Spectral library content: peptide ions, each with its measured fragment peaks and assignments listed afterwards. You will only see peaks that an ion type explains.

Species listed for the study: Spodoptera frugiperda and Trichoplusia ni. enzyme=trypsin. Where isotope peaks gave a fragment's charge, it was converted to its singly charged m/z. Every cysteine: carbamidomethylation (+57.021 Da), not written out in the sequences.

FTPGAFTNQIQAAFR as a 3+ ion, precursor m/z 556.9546
120.081/23 (imm F), 175.119/8 (y1), 221.128/27 (a2), 226.118/12 (int. PGA), 249.123/11 (b2), 373.186/7 (int. PGAF), 393.228/8 (y3), 464.263/26 (y4), 474.236/7 (b5), 575.302/26 (y5-NH3)
592.321/100 (y5), 705.398/38 (y6)
Confidence: very high, 99%

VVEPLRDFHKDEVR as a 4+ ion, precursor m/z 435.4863
120.081/5 (imm F), 171.149/13 (a2), 175.119/8 (y1), 199.145/3 (b2), 201.124/11 (int. VE-CO), 229.119/5 (int. VE), 274.188/10 (y2), 323.681/2 (y5++), 392.210/1 (y6++), 403.230/9 (y3)
465.745/8 (y7++), 482.275/2 (int. PLRD), 518.257/22 (y4), 628.340/1 (y5-H2O), 766.404/2 (int. PLRDFH), 770.901/4 (y12++), 1314.693/5 (y10), 1394.726/6 (y11-NH3), 1411.744/100 (y11), 1522.782/30 (y12-H2O)
Confidence: very high, 99%